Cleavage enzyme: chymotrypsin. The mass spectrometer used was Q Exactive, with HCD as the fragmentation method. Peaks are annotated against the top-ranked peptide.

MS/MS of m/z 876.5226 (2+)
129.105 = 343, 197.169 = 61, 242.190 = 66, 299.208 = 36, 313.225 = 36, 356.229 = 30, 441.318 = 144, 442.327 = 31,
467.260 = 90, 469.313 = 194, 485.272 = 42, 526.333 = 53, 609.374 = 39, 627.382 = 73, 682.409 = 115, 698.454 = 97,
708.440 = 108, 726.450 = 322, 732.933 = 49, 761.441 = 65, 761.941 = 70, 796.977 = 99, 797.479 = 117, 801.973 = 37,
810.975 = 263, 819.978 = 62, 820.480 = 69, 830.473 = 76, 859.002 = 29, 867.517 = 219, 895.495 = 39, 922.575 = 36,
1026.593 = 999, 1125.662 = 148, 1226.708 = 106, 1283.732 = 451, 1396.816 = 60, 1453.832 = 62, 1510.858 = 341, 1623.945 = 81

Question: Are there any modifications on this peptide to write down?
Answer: No reportable modification.

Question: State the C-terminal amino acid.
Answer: Leucine or isoleucine, L/I.

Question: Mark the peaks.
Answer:
y8	830.473
y10 +PV	1026.593
y11 +V	1125.662
y12 +T	1226.708
y13 +G	1283.732
y14 +I	1396.816
y15 +G	1453.832
y16 +G	1510.858
y17 +I	1623.945
b3 +KIG	299.208
b4 +G	356.229
b5 +I	469.313
b6 +G	526.333
b7 +T	627.382
b8 +V	726.450
b10 +PV	922.575
b14^2	682.409
b15^2 +T	732.933
b16^2 +G	761.441
b17^2 +V	810.975
b7-H2O	609.374
b8-H2O	708.440
b17-H2O^2	801.973
a5	441.318
a8	698.454
precursor-H2O^2	867.517
b16^2 M+1	761.941

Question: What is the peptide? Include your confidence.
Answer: KIGGIGTVPVGRVETGVL (near certain)

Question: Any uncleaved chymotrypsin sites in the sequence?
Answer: Count: 0.

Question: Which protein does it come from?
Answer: Elongation factor 1-alpha 1 (EEF1A1, P68104), residues 255 to 272 (not unique: other genes encoding it, 1).

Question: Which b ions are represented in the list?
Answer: b3, b4, b5, b6, b7, b8, b10, b14, b15, b16 and b17.

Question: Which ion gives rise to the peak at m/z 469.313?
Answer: The signal at m/z 469.313 corresponds to b5, namely the first 5 residues (KIGGI), charge 1+.